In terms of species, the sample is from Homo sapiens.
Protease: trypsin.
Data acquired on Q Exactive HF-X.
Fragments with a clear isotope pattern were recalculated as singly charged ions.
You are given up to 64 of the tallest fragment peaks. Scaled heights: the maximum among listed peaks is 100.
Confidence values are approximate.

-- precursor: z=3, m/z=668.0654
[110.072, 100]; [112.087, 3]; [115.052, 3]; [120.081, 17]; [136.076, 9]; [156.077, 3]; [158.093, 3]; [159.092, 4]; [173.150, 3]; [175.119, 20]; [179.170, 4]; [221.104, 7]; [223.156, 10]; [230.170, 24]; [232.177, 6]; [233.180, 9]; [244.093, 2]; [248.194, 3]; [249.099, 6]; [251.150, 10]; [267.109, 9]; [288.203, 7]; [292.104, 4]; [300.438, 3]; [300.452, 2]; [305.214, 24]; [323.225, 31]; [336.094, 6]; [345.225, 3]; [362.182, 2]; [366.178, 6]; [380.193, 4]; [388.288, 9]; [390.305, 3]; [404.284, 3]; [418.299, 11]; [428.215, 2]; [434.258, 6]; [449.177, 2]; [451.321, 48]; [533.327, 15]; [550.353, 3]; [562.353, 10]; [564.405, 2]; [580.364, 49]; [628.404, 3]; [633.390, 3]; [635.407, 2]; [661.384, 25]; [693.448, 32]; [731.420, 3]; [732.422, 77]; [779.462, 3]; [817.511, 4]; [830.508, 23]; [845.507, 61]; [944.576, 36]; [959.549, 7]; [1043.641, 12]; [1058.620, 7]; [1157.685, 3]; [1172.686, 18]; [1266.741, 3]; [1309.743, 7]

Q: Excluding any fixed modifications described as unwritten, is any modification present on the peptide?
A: Yes, this peptide carries a TMTpro tag on the N-terminus and a TMTpro tag on K12.

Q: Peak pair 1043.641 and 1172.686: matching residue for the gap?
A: The residue mass of glutamate (E) is 129.043, which matches the gap of 129.045.

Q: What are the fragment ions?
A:
110.072  immonium H
732.422  b4
845.507  b5
580.364  y2
451.321  y1
944.576  b6
693.448  y3
661.384  b3
305.214  whole tag
830.508  y4
1172.686  b8
533.327  b2
1043.641  b7
418.299  b1
562.353  y2-H2O
251.150  int. HI
223.156  int. HI-CO
267.109  int. EH
1058.620  y6
1309.743  b9
959.549  y5
249.099  int. EH-H2O
366.178  int. VEH
380.193  int. EHI
817.511  a5
633.390  a3
1157.685  y7
390.305  a1
362.182  int. EHI-H2O
428.215  int. DQAL
244.093  int. DQ

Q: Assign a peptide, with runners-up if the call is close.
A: {"(+304.21)-LDQALVVEHIEK(+304.21)": "confident"}

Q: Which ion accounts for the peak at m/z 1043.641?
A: Identity of m/z 1043.641: b7 - the first 7 residues (LDQALVV), charge 1+.

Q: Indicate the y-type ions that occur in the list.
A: y1, y2, y3, y4, y5, y6 and y7.